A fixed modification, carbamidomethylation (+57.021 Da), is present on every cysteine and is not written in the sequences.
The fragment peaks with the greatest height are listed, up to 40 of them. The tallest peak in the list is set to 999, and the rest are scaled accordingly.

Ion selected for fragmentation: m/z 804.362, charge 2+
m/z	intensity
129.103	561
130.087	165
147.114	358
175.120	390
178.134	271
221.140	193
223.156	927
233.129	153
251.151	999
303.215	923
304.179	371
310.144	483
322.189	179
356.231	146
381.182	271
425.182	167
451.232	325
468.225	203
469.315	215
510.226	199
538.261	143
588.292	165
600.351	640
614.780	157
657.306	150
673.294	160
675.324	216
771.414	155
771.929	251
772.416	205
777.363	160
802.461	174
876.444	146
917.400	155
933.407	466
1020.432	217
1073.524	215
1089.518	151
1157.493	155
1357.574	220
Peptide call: HLAEHSPYYEAM(+31.99)K (90%)
PTMs: dioxidation on M12 | Molecular formula: C71H102N18O23S | Calculated mass: 1606.7086 Da | Cleavages seen: 10 of 12 | From protein: Heat shock protein 75 kDa, mitochondrial (TRAP1, Q12931) | Measured neutral mass: 1606.709 Da | Order not fixed by the main ion series: H1-L2, P7-Y8
Interpreted peaks:
  129.103 y1-H2O+
  130.087 y1-NH3+
  147.114 y1+
  223.156 a2+
  251.151 b2+
  304.179 b3-H2O+
  310.144 y2+
  322.189 b3+
  381.182 y3+
  425.182 internal AEHS
  451.232 b4+
  468.225 b8++
  510.226 y4+
  588.292 b5+
  673.294 y5+
  675.324 b6+
  933.407 y7+
  1020.432 y8+
  1157.493 y9+
  1357.574 y11+

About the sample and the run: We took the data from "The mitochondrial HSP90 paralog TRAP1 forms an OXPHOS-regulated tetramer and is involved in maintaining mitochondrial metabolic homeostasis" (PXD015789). In terms of species, the sample is from Homo sapiens. Experimental condition: strain: HEK293T; material: mitochondrial lysate pull-down; treatment: bait: TRAP1 ΔStrap (hyperactive ATPase). The digest was prepared with trypsin. The instrument in this experiment was Q Exactive; ions were fragmented by HCD.